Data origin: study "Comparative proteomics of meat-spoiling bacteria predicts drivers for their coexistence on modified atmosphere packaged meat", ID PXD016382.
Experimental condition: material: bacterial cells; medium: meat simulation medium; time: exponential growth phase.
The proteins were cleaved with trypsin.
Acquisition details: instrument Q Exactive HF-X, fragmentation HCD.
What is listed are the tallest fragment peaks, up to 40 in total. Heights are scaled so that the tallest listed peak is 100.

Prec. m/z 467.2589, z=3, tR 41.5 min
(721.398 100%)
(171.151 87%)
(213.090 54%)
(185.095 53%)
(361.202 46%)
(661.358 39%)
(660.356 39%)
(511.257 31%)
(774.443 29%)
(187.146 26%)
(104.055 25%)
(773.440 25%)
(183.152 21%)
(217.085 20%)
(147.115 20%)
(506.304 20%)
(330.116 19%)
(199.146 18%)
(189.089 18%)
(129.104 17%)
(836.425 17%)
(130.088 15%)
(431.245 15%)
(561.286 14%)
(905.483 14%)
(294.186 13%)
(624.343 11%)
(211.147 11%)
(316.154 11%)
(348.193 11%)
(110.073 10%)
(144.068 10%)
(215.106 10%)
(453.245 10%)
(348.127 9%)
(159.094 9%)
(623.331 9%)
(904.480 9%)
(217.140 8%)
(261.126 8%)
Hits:
* PLSHTTWAPYVK, very likely, 90%
Mods: none
Theoretical neutral mass: 1398.7296 Da
Precursor error: +18.0 ppm
Source protein: Uracil-DNA glycosylase (ung, A0ABP2AZ73)
Residues: 2-13
Stretches of unproven order: P1-L2, S3-A8, P9-V11
Matched peaks: {"a2": 183.152, "y1": 147.115, "y4": 506.304, "y1-NH3": 130.088, "b2": 211.147, "H immonium": 110.073, "W immonium": 159.094}